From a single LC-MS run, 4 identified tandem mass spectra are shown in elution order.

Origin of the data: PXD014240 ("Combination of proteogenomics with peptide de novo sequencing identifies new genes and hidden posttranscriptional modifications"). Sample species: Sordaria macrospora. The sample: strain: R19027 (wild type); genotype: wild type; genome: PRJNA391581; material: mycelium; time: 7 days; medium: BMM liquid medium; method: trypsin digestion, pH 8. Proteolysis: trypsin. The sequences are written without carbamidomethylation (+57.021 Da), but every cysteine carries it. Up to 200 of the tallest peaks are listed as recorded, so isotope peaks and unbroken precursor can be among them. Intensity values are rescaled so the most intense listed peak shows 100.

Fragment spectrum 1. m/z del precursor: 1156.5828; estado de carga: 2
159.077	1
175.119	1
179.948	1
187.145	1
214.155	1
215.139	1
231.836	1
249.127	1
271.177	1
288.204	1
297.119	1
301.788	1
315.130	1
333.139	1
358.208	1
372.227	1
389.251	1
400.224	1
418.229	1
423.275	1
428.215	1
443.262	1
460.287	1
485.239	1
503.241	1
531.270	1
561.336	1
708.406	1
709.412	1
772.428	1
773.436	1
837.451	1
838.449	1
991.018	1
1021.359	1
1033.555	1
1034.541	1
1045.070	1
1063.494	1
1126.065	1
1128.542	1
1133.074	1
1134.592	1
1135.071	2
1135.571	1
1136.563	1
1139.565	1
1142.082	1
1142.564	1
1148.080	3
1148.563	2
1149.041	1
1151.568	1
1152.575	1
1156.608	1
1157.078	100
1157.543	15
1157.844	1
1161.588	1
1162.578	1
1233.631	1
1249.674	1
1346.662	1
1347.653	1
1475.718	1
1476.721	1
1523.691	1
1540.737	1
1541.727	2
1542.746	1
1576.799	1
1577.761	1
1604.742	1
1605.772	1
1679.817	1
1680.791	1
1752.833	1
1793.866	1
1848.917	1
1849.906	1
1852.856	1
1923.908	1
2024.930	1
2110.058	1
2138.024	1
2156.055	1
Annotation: 175.119 (y1 +R), 288.204 (y2 +I), 389.251 (y3 +T), 460.287 (y4 +A), 561.336 (y5 +T), 708.406 (y6 +F), 837.451 (y7 +E), 1151.568 (y10 +ANE), 1540.737 (y13 +PYE), 159.077 (b2 +SA), 333.139 (b4 +SS), 503.241 (b6 +IG), 772.428 (b8 +IR), 1161.588 (b11 +PYE), 1346.662 (b13 +AN), 1475.718 (b14 +E), 1604.742 (b15 +E), 1852.856 (b17 +FT), 1923.908 (b18 +A), 2024.930 (b19 +T), 2138.024 (b20 +I), 271.177 (y2-NH3), 372.227 (y3-NH3), 443.262 (y4-NH3), 1063.494 (y9-NH3), 1523.691 (y13-NH3), 1679.817 (y14-NH3), 1848.917 (y16-H2O), 1849.906 (y16-NH3), 315.130 (b4-H2O), 428.215 (b5-H2O), 485.239 (b6-H2O), 1148.080 (p-NH3 2+), 187.145 (int TI-CO), 215.139 (int TI), 709.412 (y6 13C), 773.436 (b8 13C), 838.449 (y7 13C), 1152.575 (y10 13C), 1476.721 (b14 13C)
Candidate: SASSIGIRPYEANEEFTATIR [firm]
Theoretical neutral mass: 2311.1444 Da
Error: +2.9 ppm
Measured neutral mass: 2311.151 Da

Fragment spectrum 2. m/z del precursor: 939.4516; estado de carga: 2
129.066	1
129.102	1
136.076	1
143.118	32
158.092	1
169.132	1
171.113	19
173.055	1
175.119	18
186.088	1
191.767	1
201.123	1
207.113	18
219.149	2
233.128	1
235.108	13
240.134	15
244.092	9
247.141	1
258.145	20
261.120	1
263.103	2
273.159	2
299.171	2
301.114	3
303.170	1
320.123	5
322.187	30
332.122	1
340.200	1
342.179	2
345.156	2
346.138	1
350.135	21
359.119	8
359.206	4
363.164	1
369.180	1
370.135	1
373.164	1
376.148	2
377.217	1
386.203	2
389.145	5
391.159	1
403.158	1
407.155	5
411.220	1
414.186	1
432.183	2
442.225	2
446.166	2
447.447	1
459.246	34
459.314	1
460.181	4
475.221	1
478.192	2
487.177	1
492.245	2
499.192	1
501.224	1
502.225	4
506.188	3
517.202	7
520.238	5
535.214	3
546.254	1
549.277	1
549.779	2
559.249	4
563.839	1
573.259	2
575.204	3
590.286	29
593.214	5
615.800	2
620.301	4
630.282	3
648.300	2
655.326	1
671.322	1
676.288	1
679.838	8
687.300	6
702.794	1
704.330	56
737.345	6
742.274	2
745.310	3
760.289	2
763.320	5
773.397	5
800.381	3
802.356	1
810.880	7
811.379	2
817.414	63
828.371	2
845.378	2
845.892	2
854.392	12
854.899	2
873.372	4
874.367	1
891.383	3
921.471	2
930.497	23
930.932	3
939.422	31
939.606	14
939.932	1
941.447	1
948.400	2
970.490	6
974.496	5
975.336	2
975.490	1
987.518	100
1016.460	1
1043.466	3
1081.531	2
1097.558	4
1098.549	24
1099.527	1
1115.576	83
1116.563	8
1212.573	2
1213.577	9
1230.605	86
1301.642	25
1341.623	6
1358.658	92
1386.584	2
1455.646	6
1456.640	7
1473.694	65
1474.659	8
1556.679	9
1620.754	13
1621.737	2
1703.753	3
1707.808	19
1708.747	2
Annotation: 175.119 (y1 +R), 322.187 (y2 +F), 459.246 (y3 +H), 590.286 (y4 +M), 704.330 (y5 +N), 817.414 (y6 +L), 930.497 (y7 +L), 987.518 (y8 +G), 1115.576 (y9 +Q), 1230.605 (y10 +D), 615.800 (y10 2+), 1301.642 (y11 +A), 1358.658 (y12 +G), 679.838 (y12 2+), 1473.694 (y13 +D), 737.345 (y13 2+), 1620.754 (y14 +F), 810.880 (y14 2+), 1707.808 (y15 +S), 854.392 (y15 2+), 171.113 (b2 +GI), 258.145 (b3 +S), 520.238 (b5 +FD), 648.300 (b7 +GA), 763.320 (b8 +D), 891.383 (b9 +Q), 948.400 (b10 +G), 158.092 (y1-NH3), 442.225 (y3-NH3), 573.259 (y4-NH3), 687.300 (y5-NH3), 800.381 (y6-NH3), 970.490 (y8-NH3), 1098.549 (y9-NH3), 549.779 (y9-NH3 2+), 1213.577 (y10-NH3), 1341.623 (y12-NH3), 671.322 (y12-NH3 2+), 845.892 (y15-NH3 2+), 240.134 (b3-H2O), 502.225 (b5-H2O), 559.249 (b6-H2O), 630.282 (b7-H2O), 745.310 (b8-H2O), 873.372 (b9-H2O), 1043.466 (b11-H2O), 143.118 (a2), 492.245 (a5), 620.301 (a7), 930.932 (p-NH3 2+), 129.066 (int GA), 173.055 (int DG), 186.088 (int QG), 201.123 (int IS), 207.113 (int SF-CO), 235.108 (int SF), 244.092 (int DQ), 263.103 (int FD), 299.171 (int QGL), 301.114 (int DQG), 320.123 (int FDG), 332.122 (int SFD-H2O), 350.135 (int SFD), 359.119 (int DGAD), 391.159 (int FDGA), 407.155 (int SFDG), 811.379 (y14 2+ 13C), 854.899 (y15 2+ 13C)
Candidate: GISFDGADQGLLNMHFR [firm]
Theoretical neutral mass: 1876.8890 Da
Error: -0.2 ppm
Measured neutral mass: 1876.889 Da

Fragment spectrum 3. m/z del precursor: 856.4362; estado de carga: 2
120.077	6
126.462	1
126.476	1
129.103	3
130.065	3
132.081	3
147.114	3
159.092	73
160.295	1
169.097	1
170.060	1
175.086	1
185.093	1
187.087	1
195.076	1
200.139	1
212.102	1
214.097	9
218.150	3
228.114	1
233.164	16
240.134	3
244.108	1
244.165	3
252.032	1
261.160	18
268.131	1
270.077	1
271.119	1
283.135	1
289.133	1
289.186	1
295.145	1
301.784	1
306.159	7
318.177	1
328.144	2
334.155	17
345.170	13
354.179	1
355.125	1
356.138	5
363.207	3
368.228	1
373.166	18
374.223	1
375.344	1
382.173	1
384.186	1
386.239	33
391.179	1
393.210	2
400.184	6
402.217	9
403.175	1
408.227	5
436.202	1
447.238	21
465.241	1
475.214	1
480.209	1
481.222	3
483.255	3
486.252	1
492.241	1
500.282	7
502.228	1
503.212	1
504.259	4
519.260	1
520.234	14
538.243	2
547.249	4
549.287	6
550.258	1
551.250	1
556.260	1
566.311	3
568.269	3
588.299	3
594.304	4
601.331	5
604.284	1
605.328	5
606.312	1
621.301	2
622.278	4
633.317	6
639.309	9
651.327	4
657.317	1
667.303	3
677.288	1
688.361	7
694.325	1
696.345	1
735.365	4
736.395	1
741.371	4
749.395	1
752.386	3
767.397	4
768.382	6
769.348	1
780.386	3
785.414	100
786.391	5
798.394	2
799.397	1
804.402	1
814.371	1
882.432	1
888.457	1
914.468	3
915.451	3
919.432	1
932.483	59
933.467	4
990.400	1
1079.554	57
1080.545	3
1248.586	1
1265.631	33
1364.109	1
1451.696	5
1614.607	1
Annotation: 147.114 (y1 +K), 218.150 (y2 +A), 289.186 (y3 +A), 386.239 (y4 +P), 500.282 (y5 +N), 601.331 (y6 +T), 688.361 (y7 +S), 785.414 (y8 +P), 393.210 (y8 2+), 932.483 (y9 +F), 1079.554 (y10 +F), 1265.631 (y11 +W), 1451.696 (y12 +W), 261.160 (b2 +LF), 447.238 (b3 +W), 633.317 (b4 +W), 780.386 (b5 +F), 129.103 (y1-H2O), 200.139 (y2-H2O), 368.228 (y4-H2O), 483.255 (y5-NH3), 767.397 (y8-H2O), 768.382 (y8-NH3), 914.468 (y9-H2O), 915.451 (y9-NH3), 233.164 (a2), 752.386 (a5), 169.097 (int PA), 185.093 (int PS), 212.102 (int NP), 240.134 (int PAA), 295.145 (int FF), 306.159 (int FW-CO), 334.155 (int FW), 345.170 (int WW-CO), 354.179 (int NPAA), 373.166 (int WW), 384.186 (int TNPA), 400.184 (int PSTN), 481.222 (int WFF), 520.234 (int FWW), 568.269 (int PSTNPA), 667.303 (int FWWF), 159.092 (Imm-W)
Candidate: LFWWFFPSTNPAAK [firm]
Theoretical neutral mass: 1710.8558 Da
Error: +1.2 ppm
Measured neutral mass: 1710.858 Da

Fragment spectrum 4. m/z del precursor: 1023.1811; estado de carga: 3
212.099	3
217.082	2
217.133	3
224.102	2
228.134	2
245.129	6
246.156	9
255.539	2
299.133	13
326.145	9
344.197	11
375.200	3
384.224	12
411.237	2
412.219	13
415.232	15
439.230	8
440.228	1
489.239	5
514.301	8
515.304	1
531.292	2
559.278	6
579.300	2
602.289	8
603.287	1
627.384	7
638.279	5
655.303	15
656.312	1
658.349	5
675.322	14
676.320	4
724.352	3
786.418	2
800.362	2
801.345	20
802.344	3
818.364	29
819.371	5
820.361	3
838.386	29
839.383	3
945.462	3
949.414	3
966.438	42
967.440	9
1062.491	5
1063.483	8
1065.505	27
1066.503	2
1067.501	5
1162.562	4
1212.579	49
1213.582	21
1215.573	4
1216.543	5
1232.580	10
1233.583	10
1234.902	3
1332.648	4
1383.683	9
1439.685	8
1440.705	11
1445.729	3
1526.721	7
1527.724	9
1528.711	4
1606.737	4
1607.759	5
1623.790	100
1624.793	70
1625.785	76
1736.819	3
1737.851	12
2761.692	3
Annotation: 246.156 (y2 +AR), 375.200 (y3 +E), 489.239 (y4 +N), 245.129 (y4 2+), 675.322 (y5 +W), 838.386 (y6 +Y), 966.438 (y7 +Q), 1065.505 (y8 +V), 1212.579 (y9 +F), 1439.685 (y12 +GGI), 1526.721 (y13 +S), 1623.790 (y14 +P), 217.082 (b2 +TD), 655.303 (b6), 818.364 (b7 +Y), 1062.491 (b9 +PF), 1232.580 (b11 +VA), 820.361 (y6-H2O), 949.414 (y7-NH3), 1606.737 (y14-NH3), 945.462 (y17-NH3 2+), 638.279 (b6-NH3), 800.362 (b7-H2O), 801.345 (b7-NH3), 1215.573 (b11-NH3), 228.134 (int NL), 299.133 (int PSGG), 326.145 (int PNN), 344.197 (int PFV), 412.219 (int PSGGI), 415.232 (int PFVA), 439.230 (int PNNL), 514.301 (int PFVAV), 602.289 (int PNNLY), 627.384 (int PFVAVL), 515.304 (int PFVAV 13C), 603.287 (int PNNLY 13C), 656.312 (b6 13C), 676.320 (y5 13C), 802.344 (b7-NH3 13C), 819.371 (b7 13C), 839.383 (y6 13C), 967.440 (y7 13C), 1066.503 (y8 13C), 1213.582 (y9 13C), 1233.583 (b11 13C), 1527.724 (y13 13C), 1624.793 (y14 13C), 1625.785 (y14 13C2)
Candidate: TDPNNLYPFVAVLPSGGIFVQYWNEAR [firm]
Theoretical neutral mass: 3066.5240 Da
Error: -0.8 ppm
Measured neutral mass: 3066.521 Da